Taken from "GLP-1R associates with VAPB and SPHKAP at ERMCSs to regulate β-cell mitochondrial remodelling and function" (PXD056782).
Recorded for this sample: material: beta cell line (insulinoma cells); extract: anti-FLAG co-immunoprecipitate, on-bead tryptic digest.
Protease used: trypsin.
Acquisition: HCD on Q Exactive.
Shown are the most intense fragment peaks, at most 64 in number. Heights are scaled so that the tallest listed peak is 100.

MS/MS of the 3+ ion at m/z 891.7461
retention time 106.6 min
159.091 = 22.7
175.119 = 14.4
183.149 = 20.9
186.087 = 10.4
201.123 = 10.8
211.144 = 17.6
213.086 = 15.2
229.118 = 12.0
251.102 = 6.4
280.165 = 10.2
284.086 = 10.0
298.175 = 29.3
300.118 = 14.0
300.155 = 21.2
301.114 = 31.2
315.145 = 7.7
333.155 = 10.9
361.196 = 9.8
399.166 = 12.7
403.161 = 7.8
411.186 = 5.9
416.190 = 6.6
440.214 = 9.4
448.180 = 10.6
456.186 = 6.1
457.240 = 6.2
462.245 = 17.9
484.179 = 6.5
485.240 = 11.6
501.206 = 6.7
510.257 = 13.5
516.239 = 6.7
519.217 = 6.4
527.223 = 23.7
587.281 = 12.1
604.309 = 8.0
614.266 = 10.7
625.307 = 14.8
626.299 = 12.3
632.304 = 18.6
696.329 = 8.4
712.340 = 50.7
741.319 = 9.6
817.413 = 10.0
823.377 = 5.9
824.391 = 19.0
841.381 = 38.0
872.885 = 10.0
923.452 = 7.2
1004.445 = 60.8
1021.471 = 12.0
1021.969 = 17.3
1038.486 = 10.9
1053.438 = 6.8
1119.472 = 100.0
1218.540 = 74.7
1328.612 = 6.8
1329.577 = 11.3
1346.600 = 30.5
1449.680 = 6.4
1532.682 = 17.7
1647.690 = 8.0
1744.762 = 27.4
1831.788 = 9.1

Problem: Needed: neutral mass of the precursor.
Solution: 2672.216 Da, i.e. (m/z − 1.00728) × 3.

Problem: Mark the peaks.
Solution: 175.119 y1; 361.196 y2; 462.245 y3; 625.307 y4; 712.340 y5; 841.381 y6; 1004.445 y7; 1119.472 y8; 1218.540 y9; 1346.600 y10; 1532.682 y11; 1647.690 y12; 1744.762 y13; 872.885 y13 2+; 1831.788 y14; 1021.471 y16 2+; 186.087 b2; 301.114 b3; 485.240 b5; 632.304 b6; 823.377 y6-H2O; 1329.577 y10-NH3; 284.086 b3-NH3; 457.240 a5; 604.309 a6; 183.149 int. PL-CO; 201.123 int. LS; 211.144 int. PL; 213.086 int. PD; 229.118 int. DL; 251.102 int. SY; 280.165 int. PLS-H2O; 298.175 int. PLS; 300.118 int. SPD; 300.155 int. DLA; 315.145 int. WQ; 399.166 int. PDW; 510.257 int. PLSPD; 527.223 int. PDWQ; 741.319 int. PDWQVD; 159.091 imm. W; 1021.969 y16 2+ isotope

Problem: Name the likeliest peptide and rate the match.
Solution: GQDLAFPLSPDWQVDYESYTWR, very high

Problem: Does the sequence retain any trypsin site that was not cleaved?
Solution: No site was missed.

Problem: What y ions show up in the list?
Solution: y1, y2, y3, y4, y5, y6, y7, y8, y9, y10, y11, y12, y13, y14 and y16.